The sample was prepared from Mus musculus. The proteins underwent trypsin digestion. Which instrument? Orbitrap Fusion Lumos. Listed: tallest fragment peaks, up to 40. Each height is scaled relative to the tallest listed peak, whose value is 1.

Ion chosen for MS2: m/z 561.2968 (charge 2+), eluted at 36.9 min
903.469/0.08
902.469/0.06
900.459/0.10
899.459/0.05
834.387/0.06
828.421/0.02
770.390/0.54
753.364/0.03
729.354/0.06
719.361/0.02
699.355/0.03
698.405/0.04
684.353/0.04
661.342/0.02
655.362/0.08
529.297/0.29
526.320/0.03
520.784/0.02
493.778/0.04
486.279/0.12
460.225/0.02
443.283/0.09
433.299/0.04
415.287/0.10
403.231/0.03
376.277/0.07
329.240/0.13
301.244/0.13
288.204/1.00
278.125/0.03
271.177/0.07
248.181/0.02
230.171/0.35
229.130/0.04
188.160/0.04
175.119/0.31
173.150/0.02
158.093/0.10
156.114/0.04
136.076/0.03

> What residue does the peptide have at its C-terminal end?
That is arginine (R).

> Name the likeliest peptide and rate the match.
  (tmt)-VNM(ox)EDLR (0.99)

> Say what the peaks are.
y(1) = 175.119, y(2) = 288.204, y(3) = 403.231, b(1) = 329.240, b(2) = 443.283, b(4) = 719.361, b(5) = 834.387, y(1)-NH3 = 158.093, y(2)-NH3 = 271.177, y(6)-CH4SO = 729.354, b(3)-CH4SO = 526.320, b(4)-CH4SO = 655.362, b(5)-CH4SO = 770.390, a(1) = 301.244, a(2) = 415.287, p-CH4SO++ = 529.297, whole tag = 230.171

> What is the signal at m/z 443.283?
mz=443.283; ion=b(2); description=the first 2 residues (VN), charge 1+

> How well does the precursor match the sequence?
The calculated m/z comes out at 561.2948, for an error of +3.7 ppm.